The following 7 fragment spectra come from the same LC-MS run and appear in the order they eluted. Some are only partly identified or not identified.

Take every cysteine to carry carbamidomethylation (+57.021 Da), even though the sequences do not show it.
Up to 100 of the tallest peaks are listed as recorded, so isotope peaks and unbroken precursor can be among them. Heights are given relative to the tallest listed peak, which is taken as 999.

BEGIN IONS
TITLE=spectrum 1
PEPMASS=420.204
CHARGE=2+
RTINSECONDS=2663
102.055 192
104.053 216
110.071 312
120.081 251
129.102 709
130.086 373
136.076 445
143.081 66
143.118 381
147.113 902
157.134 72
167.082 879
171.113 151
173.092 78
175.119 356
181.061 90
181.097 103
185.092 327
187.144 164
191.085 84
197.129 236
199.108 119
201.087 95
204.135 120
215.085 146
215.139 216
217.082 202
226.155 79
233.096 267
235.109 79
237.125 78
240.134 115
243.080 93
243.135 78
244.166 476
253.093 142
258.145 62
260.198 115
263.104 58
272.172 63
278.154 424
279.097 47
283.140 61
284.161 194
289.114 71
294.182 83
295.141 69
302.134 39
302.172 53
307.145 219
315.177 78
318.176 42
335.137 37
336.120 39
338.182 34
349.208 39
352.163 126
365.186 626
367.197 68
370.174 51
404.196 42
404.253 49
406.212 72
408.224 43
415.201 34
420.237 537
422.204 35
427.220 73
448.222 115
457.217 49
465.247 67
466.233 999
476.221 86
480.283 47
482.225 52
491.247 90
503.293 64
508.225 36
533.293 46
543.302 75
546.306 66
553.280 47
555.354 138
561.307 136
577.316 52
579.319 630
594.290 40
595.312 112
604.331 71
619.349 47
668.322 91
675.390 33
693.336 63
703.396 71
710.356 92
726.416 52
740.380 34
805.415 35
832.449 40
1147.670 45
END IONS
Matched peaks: 147.11 y1; 278.15 y2; 365.19 y3; 466.23 y4; 579.32 y5; 710.36 y6; 129.10 y1-H2O; 130.09 y1-NH3; 448.22 y4-H2O; 561.31 y5-H2O; 693.34 y6-NH3; 243.08 b2-H2O; 457.22 b4-H2O; 102.06 a1; 233.10 a2; 284.16 internal LTS-H2O; 302.17 internal LTS; 104.05 M immonium
Top hit: EMLTSMK (98%)
Modifications: none | Monoisotopic mass: 838.3929 Da | Explained intensity: 39% | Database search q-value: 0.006 | Order taken from the database: none

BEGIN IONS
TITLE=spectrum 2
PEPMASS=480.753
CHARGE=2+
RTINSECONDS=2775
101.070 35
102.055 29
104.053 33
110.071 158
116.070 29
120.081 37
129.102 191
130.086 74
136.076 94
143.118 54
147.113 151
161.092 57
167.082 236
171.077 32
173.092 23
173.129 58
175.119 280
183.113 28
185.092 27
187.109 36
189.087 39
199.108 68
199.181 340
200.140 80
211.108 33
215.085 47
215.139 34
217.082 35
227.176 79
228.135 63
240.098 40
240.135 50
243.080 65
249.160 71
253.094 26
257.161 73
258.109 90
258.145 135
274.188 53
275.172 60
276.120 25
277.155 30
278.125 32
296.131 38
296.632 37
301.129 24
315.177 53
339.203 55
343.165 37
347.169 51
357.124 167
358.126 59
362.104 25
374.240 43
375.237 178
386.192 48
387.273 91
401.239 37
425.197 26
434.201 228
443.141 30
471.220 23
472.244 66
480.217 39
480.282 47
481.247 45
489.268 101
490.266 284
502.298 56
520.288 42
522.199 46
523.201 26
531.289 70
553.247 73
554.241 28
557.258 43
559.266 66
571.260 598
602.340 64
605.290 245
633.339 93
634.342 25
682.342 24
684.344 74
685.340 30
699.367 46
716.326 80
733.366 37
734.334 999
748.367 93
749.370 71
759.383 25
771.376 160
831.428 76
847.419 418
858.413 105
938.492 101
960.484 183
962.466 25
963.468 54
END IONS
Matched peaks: 175.12 y1; 274.19 y2; 375.24 y3; 490.27 y4; 605.29 y5; 734.33 y6; 847.42 y7; 227.18 b2; 257.16 y2-NH3; 716.33 y6-H2O; 199.18 a2; 472.24 precursor-NH3++; 102.06 E immonium
Top hit: LLEDDTVR (99%)
Modifications: none | Monoisotopic mass: 959.4924 Da | Explained intensity: 34% | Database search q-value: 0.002 | Order taken from the database: none

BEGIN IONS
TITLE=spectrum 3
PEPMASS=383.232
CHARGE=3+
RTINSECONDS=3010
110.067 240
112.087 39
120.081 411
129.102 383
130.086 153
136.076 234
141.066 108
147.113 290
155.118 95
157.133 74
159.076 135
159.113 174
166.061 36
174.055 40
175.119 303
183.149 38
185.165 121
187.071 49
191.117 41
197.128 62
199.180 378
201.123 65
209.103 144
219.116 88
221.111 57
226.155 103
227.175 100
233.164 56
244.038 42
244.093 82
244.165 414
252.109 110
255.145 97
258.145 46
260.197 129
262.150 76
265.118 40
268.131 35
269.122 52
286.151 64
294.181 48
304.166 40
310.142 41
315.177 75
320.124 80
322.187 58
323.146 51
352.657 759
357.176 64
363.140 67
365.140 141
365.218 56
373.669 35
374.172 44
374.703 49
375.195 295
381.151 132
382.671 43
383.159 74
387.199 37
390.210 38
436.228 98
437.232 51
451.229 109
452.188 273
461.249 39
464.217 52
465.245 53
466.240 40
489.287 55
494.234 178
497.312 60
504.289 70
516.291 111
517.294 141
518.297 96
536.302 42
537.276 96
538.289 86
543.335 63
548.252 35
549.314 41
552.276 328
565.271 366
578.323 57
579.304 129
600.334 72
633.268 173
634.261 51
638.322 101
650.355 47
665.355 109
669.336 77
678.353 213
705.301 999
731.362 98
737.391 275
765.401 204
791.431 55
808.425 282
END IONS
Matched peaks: 147.11 y1; 244.17 y2; 600.33 y5; 737.39 y6; 808.43 y7; 227.18 b2; 791.43 b7; 129.10 y1-H2O; 130.09 y1-NH3; 226.16 y2-H2O; 199.18 a2
Top hit: ILIAHNEIPK (95%)
Modifications: none | Monoisotopic mass: 1146.6761 Da | Explained intensity: 19% | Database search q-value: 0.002 | Order taken from the database: N6-E7

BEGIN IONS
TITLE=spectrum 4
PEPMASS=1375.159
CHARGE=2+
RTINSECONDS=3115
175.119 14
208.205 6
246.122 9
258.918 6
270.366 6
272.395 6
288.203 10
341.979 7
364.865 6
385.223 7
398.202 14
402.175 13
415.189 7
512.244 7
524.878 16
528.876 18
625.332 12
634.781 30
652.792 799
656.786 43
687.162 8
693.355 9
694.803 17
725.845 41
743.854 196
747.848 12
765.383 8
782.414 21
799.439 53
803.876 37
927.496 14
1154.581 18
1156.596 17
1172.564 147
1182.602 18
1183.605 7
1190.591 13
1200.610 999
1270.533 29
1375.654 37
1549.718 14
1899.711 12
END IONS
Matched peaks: no assignments
Top hit: no reliable match

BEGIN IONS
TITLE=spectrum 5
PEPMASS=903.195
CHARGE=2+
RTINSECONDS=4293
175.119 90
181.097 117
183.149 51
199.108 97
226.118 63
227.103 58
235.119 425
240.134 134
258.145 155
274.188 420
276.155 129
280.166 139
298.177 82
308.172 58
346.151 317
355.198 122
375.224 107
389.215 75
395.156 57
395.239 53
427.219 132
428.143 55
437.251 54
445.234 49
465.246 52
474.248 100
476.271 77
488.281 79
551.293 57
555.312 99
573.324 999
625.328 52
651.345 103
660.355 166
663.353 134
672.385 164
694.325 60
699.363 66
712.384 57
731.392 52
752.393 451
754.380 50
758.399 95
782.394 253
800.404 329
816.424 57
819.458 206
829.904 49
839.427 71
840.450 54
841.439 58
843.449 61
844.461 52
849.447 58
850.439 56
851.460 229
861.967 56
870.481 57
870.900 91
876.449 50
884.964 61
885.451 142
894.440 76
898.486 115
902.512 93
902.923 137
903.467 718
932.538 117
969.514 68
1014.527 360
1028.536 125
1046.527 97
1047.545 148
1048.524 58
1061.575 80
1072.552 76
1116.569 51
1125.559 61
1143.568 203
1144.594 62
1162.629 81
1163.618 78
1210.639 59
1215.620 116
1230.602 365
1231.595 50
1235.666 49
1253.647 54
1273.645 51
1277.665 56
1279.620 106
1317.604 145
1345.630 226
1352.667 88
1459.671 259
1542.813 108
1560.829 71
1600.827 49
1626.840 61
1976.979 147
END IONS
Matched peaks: no assignments
Top hit: unassigned
Some peaks fit a peptide that may have been co-isolated: MSQNDSEYVTYVDVR, charge 2, m/z 903.40; its peaks: 175.12 y1; 274.19 y2; 389.22 y3; 488.28 y4; 651.35 y5; 752.39 y6; 851.46 y7; 1014.53 y8; 1143.57 y9; 1230.60 y10; 1345.63 y11; 1459.67 y12

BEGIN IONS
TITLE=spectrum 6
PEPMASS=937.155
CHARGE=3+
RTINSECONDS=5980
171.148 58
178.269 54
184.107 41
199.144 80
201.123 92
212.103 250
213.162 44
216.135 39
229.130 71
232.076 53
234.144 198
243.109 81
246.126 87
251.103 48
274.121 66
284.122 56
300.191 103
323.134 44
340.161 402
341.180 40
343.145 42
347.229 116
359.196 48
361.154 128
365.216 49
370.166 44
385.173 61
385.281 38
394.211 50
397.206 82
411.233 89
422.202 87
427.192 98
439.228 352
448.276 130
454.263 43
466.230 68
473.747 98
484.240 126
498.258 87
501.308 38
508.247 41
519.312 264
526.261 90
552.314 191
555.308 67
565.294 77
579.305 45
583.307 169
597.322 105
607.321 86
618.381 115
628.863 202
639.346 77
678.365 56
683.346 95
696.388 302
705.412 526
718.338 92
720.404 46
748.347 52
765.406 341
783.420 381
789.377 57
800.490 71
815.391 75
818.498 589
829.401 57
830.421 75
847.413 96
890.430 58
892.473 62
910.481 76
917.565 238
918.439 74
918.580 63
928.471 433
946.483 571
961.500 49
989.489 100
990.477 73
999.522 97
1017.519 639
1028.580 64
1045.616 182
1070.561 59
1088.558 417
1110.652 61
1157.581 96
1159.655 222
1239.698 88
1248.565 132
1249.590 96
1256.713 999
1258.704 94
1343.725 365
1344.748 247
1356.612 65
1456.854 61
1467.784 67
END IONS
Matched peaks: no assignments
Top hit: no reliable match

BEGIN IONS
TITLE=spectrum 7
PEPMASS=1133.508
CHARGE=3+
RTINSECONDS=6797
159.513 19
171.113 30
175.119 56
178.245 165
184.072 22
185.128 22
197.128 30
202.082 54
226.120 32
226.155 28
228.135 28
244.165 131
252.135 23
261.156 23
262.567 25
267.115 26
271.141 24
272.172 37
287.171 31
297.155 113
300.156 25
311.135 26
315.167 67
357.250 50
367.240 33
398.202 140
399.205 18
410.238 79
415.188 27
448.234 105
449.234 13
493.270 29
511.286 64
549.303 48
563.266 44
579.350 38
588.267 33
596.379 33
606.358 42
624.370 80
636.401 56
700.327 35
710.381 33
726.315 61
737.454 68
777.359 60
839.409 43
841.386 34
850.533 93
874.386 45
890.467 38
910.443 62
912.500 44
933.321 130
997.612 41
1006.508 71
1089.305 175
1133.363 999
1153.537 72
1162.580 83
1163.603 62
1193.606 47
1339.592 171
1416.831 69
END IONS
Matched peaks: no assignments
Top hit: not identified

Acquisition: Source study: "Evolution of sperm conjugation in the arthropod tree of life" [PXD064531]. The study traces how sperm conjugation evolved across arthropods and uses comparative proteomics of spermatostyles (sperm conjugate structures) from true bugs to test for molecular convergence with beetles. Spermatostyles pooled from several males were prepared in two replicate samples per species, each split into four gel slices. Recorded for this sample: organism: Cuerna striata; material: spermatostyles (pooled from several males); extract: SDS-PAGE gel slice, in-gel tryptic digest; fraction: gel slice 3. enzyme=trypsin. Spectrometer: Orbitrap Fusion Lumos.